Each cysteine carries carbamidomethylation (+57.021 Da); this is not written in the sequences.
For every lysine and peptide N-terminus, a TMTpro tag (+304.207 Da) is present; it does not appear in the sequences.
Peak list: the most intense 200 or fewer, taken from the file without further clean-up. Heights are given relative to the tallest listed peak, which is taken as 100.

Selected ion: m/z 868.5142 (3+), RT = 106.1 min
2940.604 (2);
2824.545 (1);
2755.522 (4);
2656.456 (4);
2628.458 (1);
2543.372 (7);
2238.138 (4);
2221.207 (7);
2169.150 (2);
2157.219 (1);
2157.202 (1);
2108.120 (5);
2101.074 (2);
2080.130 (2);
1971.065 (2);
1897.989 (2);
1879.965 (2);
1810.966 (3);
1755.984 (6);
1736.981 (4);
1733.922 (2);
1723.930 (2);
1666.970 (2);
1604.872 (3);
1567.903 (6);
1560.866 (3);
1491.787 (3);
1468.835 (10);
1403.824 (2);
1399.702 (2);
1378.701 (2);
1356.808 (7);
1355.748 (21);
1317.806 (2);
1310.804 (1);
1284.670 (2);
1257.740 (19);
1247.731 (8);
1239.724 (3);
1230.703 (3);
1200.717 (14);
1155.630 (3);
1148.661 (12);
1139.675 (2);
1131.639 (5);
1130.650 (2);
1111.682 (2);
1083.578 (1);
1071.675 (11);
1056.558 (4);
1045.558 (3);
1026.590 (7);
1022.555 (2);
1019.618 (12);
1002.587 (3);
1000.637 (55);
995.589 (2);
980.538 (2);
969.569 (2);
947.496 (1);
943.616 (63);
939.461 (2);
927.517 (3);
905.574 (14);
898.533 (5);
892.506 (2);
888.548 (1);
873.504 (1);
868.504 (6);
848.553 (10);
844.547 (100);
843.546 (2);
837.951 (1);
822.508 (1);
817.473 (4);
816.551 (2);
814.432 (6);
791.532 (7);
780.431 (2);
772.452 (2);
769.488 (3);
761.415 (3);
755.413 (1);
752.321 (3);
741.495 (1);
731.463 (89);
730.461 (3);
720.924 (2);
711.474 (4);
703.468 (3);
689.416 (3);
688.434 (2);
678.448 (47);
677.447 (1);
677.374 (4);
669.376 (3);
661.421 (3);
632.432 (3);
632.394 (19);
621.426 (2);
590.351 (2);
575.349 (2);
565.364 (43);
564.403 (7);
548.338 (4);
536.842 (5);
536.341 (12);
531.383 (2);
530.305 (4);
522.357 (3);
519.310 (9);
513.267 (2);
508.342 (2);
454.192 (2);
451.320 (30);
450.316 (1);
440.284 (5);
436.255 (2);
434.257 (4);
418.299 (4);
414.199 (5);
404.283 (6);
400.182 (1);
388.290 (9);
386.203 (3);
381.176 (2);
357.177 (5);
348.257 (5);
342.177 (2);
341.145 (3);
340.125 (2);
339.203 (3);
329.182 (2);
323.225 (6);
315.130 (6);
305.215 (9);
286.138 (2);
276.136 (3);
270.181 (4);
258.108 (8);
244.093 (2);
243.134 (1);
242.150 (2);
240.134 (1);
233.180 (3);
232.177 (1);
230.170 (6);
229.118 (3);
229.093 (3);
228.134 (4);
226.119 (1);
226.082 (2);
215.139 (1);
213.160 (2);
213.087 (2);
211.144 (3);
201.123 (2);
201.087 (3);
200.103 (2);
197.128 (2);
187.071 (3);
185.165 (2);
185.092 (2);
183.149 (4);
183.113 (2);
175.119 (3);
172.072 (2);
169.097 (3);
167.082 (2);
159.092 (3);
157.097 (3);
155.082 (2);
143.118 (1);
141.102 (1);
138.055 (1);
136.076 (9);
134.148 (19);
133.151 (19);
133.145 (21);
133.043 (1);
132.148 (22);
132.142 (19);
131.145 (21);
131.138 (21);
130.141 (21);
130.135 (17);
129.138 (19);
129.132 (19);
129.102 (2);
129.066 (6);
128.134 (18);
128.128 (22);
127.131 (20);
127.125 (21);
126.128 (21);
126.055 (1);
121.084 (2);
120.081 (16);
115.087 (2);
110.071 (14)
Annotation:
ion	m/z
y1 +K	451.32
y2 +N	565.36
y3 +I	678.45
y4 +I	791.53
y5 +G	848.55
y6 +G	905.57
y7 +N	1019.62
y8 +E	1148.66
y9 +V	1247.73
y11 +GV	1403.82
b1 +V	404.28
b2 +D	519.31
b3 +L	632.39
b4 +V	731.46
b5 +I	844.55
b6 +V	943.62
b7 +G	1000.64
b8 +A	1071.68
b9 +E	1200.72
b10 +G	1257.74
b11 +V	1356.81
b15	1755.98
y2-NH3	548.34
y3-NH3	661.42
y6-NH3	888.55
y7-NH3	1002.59
y8-H2O	1130.65
y8-NH3	1131.64
y9-NH3	1230.70
b10-H2O	1239.72
a4	703.47
a5	816.55
internal GA	129.07
internal VG-CO	129.10
internal VG	157.10
internal NG	172.07
internal LV-CO	185.17
internal EG	187.07
internal AE	201.09
internal DL-CO	201.12
internal LV	213.16
internal EN-H2O	226.08
internal IN	228.13
internal NGG	229.09
internal DL	229.12
internal EN	244.09
internal GAE	258.11
internal IVG	270.18
internal EGV	286.14
internal GAEG	315.13
internal NGGI	342.18
internal VGAE	357.18
internal VENG	400.18
cleaved tag	305.22
reporter ion	126.13
reporter ion	127.13
reporter ion	127.13
reporter ion	128.13
reporter ion	128.13
reporter ion	129.13
reporter ion	129.14
reporter ion	130.14
reporter ion	130.14
reporter ion	131.14
reporter ion	131.15
reporter ion	132.14
reporter ion	132.15
reporter ion	133.15
reporter ion	133.15
reporter ion	134.15
ID: VDLVIVGAEGVVENGGIINK
Estimated probability: 99%
Other possibilities: none close
Intensity explained: 71%; Backbone bonds with an ion: 19 of 19; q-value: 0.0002; Observed mass: 2602.521 Da; Residues the ladder does not order: none

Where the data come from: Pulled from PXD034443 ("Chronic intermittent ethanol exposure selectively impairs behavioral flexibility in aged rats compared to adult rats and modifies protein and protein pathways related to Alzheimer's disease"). Sample origin: Rattus norvegicus. Sample conditions: material: hippocampus; time: young adult (8 weeks old at start); tmt mix: ethanol gavage and water gavage rats; fraction: 5. Protease used: trypsin. Acquisition instrument: Q Exactive HF.